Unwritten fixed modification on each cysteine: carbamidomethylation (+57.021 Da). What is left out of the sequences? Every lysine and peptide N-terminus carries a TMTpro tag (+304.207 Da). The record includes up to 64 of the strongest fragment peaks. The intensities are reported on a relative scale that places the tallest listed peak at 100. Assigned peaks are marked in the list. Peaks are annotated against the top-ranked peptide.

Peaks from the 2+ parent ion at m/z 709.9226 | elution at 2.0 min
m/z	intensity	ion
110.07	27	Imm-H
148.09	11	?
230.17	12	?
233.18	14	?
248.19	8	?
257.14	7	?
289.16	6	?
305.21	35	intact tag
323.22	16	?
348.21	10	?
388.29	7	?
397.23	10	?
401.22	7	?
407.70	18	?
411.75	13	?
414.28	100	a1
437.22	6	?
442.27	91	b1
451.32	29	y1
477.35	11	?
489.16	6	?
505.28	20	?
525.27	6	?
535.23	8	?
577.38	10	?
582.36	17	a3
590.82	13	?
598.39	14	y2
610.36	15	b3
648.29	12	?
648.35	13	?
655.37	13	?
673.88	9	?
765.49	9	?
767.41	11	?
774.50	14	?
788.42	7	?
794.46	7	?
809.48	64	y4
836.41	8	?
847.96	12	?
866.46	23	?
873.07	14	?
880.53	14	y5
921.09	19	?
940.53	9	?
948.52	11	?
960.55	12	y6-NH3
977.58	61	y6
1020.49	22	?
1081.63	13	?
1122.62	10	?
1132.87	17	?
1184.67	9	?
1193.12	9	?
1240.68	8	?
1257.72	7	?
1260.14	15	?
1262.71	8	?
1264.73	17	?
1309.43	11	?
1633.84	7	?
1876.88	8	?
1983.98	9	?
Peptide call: HPAPNFK
Reliability: fairly confident, 95%
PTMs: only the fixed ones
Theoretical neutral mass: 1417.8327 Da
Share of listed intensity explained: 45%
Bond coverage: 5 of 6
Source protein: Peroxiredoxin-1 (PRDX1, Q06830)
Measured neutral mass: 1417.831 Da
Termini: one end was not made by the enzyme

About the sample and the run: This sample is of Homo sapiens origin. Conditions of this sample: run type: fraction series; material: spinal cord tissue; extract: high-pH reversed-phase peptide fraction; fraction: 06. The proteins had been digested by trypsin. Measured on Orbitrap Astral (HCD).